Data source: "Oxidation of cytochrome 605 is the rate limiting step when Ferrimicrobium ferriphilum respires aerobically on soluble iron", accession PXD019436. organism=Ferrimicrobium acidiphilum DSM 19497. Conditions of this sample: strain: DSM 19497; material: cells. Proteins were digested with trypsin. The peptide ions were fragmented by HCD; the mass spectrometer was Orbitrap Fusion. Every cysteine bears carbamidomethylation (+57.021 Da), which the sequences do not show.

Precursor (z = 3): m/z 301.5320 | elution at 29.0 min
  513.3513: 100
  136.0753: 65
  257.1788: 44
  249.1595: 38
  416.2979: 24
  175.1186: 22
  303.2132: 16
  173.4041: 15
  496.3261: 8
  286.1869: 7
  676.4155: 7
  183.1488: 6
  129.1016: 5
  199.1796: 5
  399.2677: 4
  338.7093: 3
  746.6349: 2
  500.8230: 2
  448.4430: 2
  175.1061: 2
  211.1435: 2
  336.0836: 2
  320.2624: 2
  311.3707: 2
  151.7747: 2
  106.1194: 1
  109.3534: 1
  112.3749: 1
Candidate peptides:
1. ILYPLKR | confident, 99%
Calculated mass: 901.5749 Da | Cleavages seen: 5 of 6 | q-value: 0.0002 | From protein: Dimethyl sulfoxide reductase DmsA (dmsA, A0A0D8FXE4) | Position in protein: 122-128 | Taxon: Ferrimicrobium acidiphilum | Neutral mass: 901.574 Da | Residues the ladder does not order: none
Labelled peaks: 513.3513 (y4), 136.0753 (Imm-Y), 257.1788 (y4^2), 416.2979 (y3), 175.1186 (y1), 303.2132 (y2), 496.3261 (y4-NH3), 286.1869 (y2-NH3), 676.4155 (y5), 183.1488 (int PL-CO), 199.1796 (a2), 399.2677 (y3-NH3), 338.7093 (y5^2), 211.1435 (int PL)